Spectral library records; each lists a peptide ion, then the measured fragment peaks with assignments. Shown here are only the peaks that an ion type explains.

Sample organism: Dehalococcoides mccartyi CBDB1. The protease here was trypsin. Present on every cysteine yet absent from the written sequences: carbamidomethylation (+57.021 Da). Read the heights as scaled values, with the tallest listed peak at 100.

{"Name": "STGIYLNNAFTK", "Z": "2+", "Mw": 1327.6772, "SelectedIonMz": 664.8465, "data": [[970.5009, 100, "y8"], [807.4374, 40, "y7"], [228.0981, 33, "b3-H2O"], [694.3525, 30, "y6"], [1140.6064, 26, "y10"], [331.1977, 24, "a4"], [359.1927, 15, "b4"], [246.1085, 15, "b3"], [189.0872, 11, "b2"], [485.7538, 8, "y8++"], [136.0759, 8, "immonium Y"], [161.0924, 8, "a2"], [1083.5853, 7, "y9"], [655.8366, 7, "parent-H2O++"], [395.2273, 6, "y3"], [953.4771, 5, "y8-NH3"], [580.3096, 5, "y5"], [248.1603, 4, "y2"], [334.1765, 4, "int. GIY"], [522.2568, 4, "b5"], [504.2459, 4, "b5-H2O"], [341.1803, 4, "b4-H2O"], [171.0763, 3, "b2-H2O"], [147.1125, 3, "y1"], [494.2629, 3, "a5"], [621.3351, 3, "y11++"], [677.3281, 3, "y6-NH3"], [466.2674, 2, "y4"], [300.1307, 2, "int. NNA"], [477.2387, 2, "y8-NH3++"]]}
Estimated probability: 99%

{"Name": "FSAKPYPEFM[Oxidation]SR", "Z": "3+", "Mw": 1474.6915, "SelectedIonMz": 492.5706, "data": [[120.0810, 100, "immonium F"], [1042.4703, 60, "y8"], [556.2561, 54, "y4"], [782.3520, 52, "y6"], [207.1128, 47, "a2"], [694.3574, 41, "b6"], [685.2982, 37, "y5"], [664.8199, 32, "y11++"], [978.4722, 30, "y8-CH4SO"], [621.3020, 30, "y10++"], [391.6791, 29, "y6++"], [718.3550, 20, "y6-CH4SO"], [175.1190, 19, "y1"], [409.1859, 16, "y3"], [235.1081, 16, "b2"], [585.7877, 15, "y9++"], [521.7376, 12, "y8++"]]}
Estimated probability: 99%